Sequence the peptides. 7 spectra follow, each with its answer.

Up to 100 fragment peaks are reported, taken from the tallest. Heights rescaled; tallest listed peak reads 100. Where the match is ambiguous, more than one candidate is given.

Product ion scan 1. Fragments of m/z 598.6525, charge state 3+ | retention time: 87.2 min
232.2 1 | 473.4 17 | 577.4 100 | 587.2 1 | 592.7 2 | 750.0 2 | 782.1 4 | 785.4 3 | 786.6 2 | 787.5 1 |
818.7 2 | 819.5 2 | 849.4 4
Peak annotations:
  232.2 y2
  473.4 y7²⁺
  592.7 precursor-H2O³⁺
  782.1 b10²⁺
  849.4 b5
Ranking:
1. (+229.16)-EVEM(+15.99)DAVGK(+229.16)EGR | probable, 90%
Molecular formula: C69[13C]8H130N18[15N]2O26S; Calculated monoisotopic mass: 1792.9395 Da; Precursor error: -2.1 ppm; Bond coverage: 2 of 11; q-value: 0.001; Species: Rattus norvegicus

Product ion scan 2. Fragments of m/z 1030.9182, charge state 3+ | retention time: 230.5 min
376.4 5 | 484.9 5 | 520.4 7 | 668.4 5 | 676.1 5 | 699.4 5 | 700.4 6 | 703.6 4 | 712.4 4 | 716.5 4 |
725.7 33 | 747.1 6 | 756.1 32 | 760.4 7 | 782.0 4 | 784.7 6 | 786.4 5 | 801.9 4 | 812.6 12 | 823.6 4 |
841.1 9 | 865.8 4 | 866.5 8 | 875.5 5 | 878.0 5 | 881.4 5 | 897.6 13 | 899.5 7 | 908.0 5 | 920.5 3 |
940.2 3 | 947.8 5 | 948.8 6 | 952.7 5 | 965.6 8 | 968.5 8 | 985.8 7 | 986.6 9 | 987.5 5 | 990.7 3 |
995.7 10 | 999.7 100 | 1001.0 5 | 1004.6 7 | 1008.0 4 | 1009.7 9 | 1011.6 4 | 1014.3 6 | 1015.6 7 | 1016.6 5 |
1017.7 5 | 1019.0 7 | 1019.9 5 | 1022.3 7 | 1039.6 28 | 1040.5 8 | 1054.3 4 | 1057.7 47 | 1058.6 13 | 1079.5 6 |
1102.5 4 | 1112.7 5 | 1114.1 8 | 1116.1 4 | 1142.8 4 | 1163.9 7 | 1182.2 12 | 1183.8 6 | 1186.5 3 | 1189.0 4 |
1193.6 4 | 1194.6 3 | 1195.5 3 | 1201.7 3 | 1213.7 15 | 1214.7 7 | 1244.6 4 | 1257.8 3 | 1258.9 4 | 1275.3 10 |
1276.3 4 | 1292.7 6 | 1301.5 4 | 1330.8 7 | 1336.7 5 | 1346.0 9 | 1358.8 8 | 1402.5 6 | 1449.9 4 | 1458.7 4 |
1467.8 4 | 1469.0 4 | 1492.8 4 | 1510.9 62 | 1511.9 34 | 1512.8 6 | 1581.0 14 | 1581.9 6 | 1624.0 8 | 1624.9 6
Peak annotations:
  699.4 b4
  725.7 y20-H2O³⁺ or b12-H2O²⁺
  756.1 y13²⁺
  812.6 y14²⁺
  823.6 y7
  899.5 b6
  952.7 y8
  986.6 b7
  987.5 b7 isotope
  1017.7 y18²⁺
  1039.6 b8-H2O
  1040.5 b8-H2O isotope
  1057.7 b8
  1058.6 b8 isotope
  1112.7 y9
  1213.7 y10
  1214.7 y10 isotope
  1346.0 b23²⁺
  1402.5 b24²⁺
  1467.8 b12
  1469.0 b12 isotope
  1510.9 y13
  1511.9 y13 isotope
  1581.0 b13
  1581.9 b13 isotope
  1624.0 y14
  1624.9 y14 isotope
Ranking:
1. (+229.16)-VQELSLSAPLTVLPTVTC(+57.02)EHTIAILR | secure, 99%
Molecular formula: C135[13C]4H237N34[15N]O41S; Calculated monoisotopic mass: 3089.7361 Da; Precursor error: -1.1 ppm; Bond coverage: 12 of 25; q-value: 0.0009; Species: Rattus norvegicus

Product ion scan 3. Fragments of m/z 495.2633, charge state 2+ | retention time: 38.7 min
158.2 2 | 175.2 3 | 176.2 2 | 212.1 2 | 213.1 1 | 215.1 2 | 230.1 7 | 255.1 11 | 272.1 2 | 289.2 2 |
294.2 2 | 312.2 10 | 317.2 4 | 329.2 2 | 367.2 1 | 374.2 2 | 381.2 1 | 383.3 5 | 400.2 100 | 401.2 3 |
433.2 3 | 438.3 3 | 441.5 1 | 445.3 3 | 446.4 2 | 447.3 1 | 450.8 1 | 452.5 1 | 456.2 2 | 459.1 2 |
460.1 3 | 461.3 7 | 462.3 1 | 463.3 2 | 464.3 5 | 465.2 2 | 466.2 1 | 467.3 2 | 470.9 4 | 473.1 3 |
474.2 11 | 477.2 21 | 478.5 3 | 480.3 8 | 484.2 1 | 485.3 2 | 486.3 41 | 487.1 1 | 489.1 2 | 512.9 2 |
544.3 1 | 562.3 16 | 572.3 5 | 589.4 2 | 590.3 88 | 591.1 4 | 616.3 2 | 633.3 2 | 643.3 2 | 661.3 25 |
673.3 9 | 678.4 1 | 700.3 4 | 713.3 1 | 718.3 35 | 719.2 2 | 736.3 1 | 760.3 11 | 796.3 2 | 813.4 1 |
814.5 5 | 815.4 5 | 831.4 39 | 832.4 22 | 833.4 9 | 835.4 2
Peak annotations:
  158.2 y1-NH3
  175.2 y1
  255.1 y2-NH3
  272.1 y2
  312.2 y3-NH3
  317.2 b1
  329.2 y3
  374.2 b2
  383.3 y4-NH3
  400.2 y4
  401.2 y4 isotope
  433.2 a3
  461.3 b3
  462.3 b3 isotope
  486.3 precursor-H2O²⁺
  562.3 a4
  572.3 b4-H2O
  590.3 b4
  616.3 y6
  643.3 b5-H2O
  661.3 b5
  673.3 y7
  700.3 b6-H2O
  718.3 b6
  719.2 b6 isotope
  815.4 b7
Ranking:
1. (+229.16)-SGSEAGPR | secure, 99%
Molecular formula: C37[13C]4H69N12[15N]O15; Calculated monoisotopic mass: 988.5141 Da; Precursor error: -2.0 ppm; Bond coverage: 7 of 7; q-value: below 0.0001; Species: Rattus norvegicus

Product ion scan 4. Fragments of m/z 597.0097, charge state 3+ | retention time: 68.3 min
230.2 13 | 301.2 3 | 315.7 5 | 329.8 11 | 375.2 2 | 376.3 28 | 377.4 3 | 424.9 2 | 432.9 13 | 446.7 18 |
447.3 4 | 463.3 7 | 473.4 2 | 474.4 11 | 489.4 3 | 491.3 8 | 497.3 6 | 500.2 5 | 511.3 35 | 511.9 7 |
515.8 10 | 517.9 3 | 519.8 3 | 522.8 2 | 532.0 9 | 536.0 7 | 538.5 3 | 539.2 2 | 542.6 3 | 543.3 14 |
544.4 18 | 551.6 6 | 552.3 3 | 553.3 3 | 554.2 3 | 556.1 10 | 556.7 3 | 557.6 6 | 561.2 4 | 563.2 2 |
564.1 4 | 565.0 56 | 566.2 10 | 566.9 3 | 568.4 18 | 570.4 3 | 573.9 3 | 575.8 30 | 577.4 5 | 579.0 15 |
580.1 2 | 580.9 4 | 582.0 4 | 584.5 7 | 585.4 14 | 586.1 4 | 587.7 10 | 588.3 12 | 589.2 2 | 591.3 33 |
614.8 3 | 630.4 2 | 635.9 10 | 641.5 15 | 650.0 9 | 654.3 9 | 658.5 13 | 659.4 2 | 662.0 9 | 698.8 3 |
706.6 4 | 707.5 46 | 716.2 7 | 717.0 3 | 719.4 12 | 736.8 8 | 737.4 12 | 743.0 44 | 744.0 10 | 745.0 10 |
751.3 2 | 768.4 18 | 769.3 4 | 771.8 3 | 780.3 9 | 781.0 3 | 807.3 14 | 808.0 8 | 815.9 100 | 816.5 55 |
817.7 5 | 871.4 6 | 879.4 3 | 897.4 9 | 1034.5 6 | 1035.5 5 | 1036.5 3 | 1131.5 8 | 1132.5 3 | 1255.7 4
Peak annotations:
  301.2 b1
  329.8 b2²⁺
  376.3 y1
  377.4 y1 isotope
  446.7 b4²⁺
  473.4 y2-H2O
  491.3 y2
  511.3 b5²⁺
  517.9 y6²⁺
  568.4 b6²⁺
  591.3 precursor-H2O³⁺
  630.4 a2
  650.0 b7²⁺
  654.3 y3
  658.5 b2
  659.4 b2 isotope
  707.5 b8²⁺
  737.4 b3-H2O
  745.0 y8²⁺
  768.4 y4
  769.3 y4 isotope
  897.4 y5
  1034.5 y6
  1035.5 y6 isotope
  1131.5 y7
  1132.5 y7 isotope
Ranking:
1. (+229.16)-AK(+229.16)PHENYDK(+229.16) | secure, 99%
Molecular formula: C72[13C]12H132N17[15N]3O22; Calculated monoisotopic mass: 1788.0139 Da; Precursor error: -3.7 ppm; Bond coverage: 8 of 8; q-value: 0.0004

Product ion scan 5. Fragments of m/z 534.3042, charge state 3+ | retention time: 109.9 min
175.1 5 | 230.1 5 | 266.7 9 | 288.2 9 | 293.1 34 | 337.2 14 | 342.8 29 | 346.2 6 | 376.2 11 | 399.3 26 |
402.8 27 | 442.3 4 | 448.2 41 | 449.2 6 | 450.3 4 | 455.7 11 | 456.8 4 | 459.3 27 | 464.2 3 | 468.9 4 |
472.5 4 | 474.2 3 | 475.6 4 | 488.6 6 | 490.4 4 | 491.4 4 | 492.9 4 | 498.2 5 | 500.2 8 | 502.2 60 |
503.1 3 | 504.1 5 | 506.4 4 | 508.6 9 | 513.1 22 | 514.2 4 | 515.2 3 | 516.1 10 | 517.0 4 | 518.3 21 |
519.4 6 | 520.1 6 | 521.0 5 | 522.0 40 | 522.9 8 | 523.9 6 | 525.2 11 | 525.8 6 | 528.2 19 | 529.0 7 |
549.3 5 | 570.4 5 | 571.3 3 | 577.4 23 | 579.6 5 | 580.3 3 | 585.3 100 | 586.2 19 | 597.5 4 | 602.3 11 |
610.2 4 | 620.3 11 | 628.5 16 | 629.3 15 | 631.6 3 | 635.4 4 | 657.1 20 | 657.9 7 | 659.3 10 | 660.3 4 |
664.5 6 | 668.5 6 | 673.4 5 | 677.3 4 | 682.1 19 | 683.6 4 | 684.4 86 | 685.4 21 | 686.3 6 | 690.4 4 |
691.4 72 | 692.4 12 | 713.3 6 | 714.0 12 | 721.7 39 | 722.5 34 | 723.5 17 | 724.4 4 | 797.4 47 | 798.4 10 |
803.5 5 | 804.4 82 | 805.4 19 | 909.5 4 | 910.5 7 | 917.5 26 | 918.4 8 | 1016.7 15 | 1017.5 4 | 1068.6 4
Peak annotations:
  175.1 y1
  266.7 y6³⁺
  288.2 y2
  293.1 y4²⁺
  342.8 y5²⁺
  399.3 y6²⁺
  402.8 b6²⁺
  448.2 y3
  449.2 y3 isotope
  455.7 y7²⁺
  459.3 b7²⁺
  491.4 y8²⁺
  577.4 b9²⁺
  585.3 y4
  586.2 y4 isotope
  602.3 b4-H2O
  620.3 b4
  673.4 b5-H2O
  684.4 y5
  685.4 y5 isotope
  691.4 b5
  692.4 b5 isotope
  714.0 b11²⁺
  797.4 y6
  798.4 y6 isotope
  804.4 b6
  805.4 b6 isotope
  910.5 y7
  917.5 b7
  918.4 b7 isotope
  1016.7 b8
  1017.5 b8 isotope
  1068.6 y9
Ranking:
1. (+229.16)-TTTSAIIVHC(+57.02)LR | secure, 99%
Molecular formula: C66[13C]4H122N19[15N]O20S; Calculated monoisotopic mass: 1599.8970 Da; Precursor error: -3.9 ppm; Bond coverage: 9 of 11; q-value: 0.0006

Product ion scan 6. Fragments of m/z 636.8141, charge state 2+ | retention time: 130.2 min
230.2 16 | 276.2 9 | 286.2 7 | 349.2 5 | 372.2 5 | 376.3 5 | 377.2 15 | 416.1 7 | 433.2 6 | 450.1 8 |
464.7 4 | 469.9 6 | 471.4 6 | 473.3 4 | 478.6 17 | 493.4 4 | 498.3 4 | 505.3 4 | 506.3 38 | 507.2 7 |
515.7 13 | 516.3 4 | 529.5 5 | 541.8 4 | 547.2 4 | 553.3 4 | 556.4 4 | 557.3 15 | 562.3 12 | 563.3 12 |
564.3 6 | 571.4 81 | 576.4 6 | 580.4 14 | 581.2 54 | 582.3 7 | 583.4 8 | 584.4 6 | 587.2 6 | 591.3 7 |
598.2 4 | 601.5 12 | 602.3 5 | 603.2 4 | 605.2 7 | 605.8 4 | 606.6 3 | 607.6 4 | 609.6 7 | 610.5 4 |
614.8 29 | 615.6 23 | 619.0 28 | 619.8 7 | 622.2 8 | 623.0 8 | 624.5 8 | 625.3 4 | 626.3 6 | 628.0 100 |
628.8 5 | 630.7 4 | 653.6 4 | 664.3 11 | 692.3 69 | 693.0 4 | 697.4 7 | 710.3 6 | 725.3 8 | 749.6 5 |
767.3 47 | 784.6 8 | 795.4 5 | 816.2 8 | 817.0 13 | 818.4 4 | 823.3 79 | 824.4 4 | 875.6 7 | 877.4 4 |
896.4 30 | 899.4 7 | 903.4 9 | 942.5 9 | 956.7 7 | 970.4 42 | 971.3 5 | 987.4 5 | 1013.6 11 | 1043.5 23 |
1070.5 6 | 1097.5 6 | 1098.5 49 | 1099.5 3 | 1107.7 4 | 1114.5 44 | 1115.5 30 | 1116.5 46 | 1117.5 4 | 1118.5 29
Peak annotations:
  349.2 a1
  377.2 b1
  433.2 y3-NH3
  506.3 b2
  507.2 b2 isotope
  563.3 b3
  581.2 y4
  582.3 y4 isotope
  628.0 precursor-H2O²⁺
  664.3 a4
  692.3 b4
  710.3 y5
  767.3 y6
  795.4 a5
  823.3 b5
  824.4 b5 isotope
  896.4 y7
  942.5 a6
  970.4 b6
  971.3 b6 isotope
  1070.5 a7
  1098.5 b7
  1099.5 b7 isotope
Ranking:
1. (+229.16)-FEGEMFQR | secure, 99%
Molecular formula: C54[13C]4H86N13[15N]O16S; Calculated monoisotopic mass: 1271.6171 Da; Precursor error: -2.7 ppm; Bond coverage: 7 of 7; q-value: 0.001; Species: Rattus norvegicus

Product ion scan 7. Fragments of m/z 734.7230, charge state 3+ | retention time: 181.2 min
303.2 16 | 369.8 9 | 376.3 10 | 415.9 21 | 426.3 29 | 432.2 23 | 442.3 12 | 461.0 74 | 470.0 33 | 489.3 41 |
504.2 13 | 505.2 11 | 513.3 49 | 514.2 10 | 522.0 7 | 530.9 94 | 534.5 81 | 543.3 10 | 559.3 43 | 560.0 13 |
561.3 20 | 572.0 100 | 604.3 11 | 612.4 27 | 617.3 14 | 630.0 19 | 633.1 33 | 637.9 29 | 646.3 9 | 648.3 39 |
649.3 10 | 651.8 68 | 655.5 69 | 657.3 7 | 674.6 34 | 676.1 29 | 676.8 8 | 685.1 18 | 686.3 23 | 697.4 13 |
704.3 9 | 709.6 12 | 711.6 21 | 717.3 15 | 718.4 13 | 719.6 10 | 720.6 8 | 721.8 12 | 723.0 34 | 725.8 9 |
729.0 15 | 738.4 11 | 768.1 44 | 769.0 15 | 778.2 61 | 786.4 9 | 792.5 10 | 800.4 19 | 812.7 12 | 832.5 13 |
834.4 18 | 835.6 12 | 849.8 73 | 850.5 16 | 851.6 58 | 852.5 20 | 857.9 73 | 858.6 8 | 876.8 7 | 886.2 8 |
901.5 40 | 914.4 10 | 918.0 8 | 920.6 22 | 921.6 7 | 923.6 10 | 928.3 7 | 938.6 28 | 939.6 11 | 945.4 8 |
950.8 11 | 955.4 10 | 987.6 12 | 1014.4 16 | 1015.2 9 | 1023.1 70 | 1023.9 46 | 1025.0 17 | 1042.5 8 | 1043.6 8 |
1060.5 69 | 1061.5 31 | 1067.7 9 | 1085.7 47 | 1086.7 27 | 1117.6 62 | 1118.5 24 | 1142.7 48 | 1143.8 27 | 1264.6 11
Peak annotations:
  303.2 y2
  432.2 y3
  442.3 b2
  513.3 b3
  514.2 b3 isotope
  522.0 y9-H2O²⁺
  530.9 y9²⁺
  559.3 y10²⁺
  561.3 y4
  572.0 b9²⁺
  633.1 y11²⁺
  648.3 y5
  649.3 y5 isotope
  685.1 b11²⁺
  729.0 precursor-H2O³⁺
  778.2 b13²⁺
  834.4 y7
  851.6 b6
  852.5 b6 isotope
  876.8 b15-H2O²⁺
  886.2 b15²⁺
  920.6 b7-H2O
  928.3 y17-H2O²⁺
  938.6 b7
  939.6 b7 isotope
  945.4 y8-H2O
  950.8 b16²⁺
  1014.4 b17²⁺
  1060.5 y9
  1061.5 y9 isotope
  1067.7 b8-H2O
  1085.7 b8
  1086.7 b8 isotope
  1117.6 y10
  1118.5 y10 isotope
  1142.7 b9
  1143.8 b9 isotope
  1264.6 y11
Ranking:
1. (+229.16)-VLAPQISFGPEVSSEEQR | secure, 99%
Molecular formula: C94[13C]4H157N24[15N]O32; Calculated monoisotopic mass: 2201.1531 Da; Precursor error: -2.7 ppm; Bond coverage: 12 of 17; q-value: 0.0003

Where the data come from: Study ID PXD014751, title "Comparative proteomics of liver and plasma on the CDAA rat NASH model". The biological source of the sample is Rattus norvegicus. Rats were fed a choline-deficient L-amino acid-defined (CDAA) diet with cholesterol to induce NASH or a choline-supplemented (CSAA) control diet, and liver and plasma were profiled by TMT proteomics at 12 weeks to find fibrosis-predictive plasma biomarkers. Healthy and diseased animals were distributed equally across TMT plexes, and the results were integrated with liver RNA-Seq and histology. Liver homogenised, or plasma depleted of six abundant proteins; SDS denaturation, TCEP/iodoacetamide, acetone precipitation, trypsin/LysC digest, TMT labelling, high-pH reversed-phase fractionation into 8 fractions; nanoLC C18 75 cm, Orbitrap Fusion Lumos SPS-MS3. Sample details: strain: Han Wistar (RjHan:WI); time: 12 weeks on diet; diet: CDAA and CSAA animals mixed in one TMT plex. Enzyme used for proteolysis: trypsin. Fragmentation was carried out by CID, with Orbitrap Fusion Lumos as the instrument. Fragment m/z values are accurate only to about 0.5.